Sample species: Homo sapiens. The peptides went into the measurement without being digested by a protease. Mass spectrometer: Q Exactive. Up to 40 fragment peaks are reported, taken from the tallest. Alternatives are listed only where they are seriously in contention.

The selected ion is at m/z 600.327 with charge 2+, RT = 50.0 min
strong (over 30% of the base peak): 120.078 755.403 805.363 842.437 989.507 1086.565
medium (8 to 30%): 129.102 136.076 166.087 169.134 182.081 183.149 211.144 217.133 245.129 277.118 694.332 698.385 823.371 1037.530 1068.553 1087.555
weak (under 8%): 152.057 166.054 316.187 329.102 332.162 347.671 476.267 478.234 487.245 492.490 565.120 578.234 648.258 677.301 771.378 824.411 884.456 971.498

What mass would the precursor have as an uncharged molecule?
Result 1198.639 Da; calc: (m/z − 1.00728) × 2.

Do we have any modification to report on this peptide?
No.

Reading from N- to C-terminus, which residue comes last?
L/I (leucine or isoleucine).

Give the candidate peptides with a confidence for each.
* LPFSGPREPSL [99%]

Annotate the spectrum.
{"a2": 183.15, "b2": 211.14, "PF-CO internal": 217.13, "PF internal": 245.13, "y3": 316.19, "PFS internal": 332.16, "y6": 698.39, "y7": 755.40, "y8": 842.44, "b8": 884.46, "y9-H2O": 971.50, "y9": 989.51, "b10": 1068.55, "y10": 1086.57}

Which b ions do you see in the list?
b2, b8 and b10.

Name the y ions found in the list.
y3, y6, y7, y8, y9 and y10.

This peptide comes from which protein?
Centrosomal protein of 68 kDa (CEP68, Q76N32), residues 365 to 375.

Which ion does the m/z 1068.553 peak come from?
m/z 1068.553 = b10; the first 10 residues (LPFSGPREPS), charge 1+.